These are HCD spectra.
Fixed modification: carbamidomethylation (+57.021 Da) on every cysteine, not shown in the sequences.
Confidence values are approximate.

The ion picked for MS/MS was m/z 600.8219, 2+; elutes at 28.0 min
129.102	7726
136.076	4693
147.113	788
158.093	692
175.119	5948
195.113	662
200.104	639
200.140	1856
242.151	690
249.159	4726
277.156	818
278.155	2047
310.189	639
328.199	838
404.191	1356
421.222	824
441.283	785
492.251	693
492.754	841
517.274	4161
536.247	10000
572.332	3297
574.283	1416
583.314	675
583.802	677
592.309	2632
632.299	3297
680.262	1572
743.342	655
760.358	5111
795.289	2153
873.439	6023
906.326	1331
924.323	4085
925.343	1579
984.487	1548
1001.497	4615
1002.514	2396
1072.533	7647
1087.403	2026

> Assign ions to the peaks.
  158.093 y1-NH3
  175.119 y1
  200.104 int AQ
  200.140 b2
  242.151 int QL
  310.189 b3-H2O
  328.199 b3
  404.191 y3
  441.283 b4
  492.251 y8-H2O++
  492.754 y8-H2O++ iso1
  517.274 y4
  592.309 p-NH3++
  632.299 y5
  743.342 y6-NH3
  760.358 y6
  873.439 y7
  984.487 y8-NH3
  1001.497 y8
  1072.533 y9

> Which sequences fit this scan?
KAQLQDLNDR (prob. 0.99)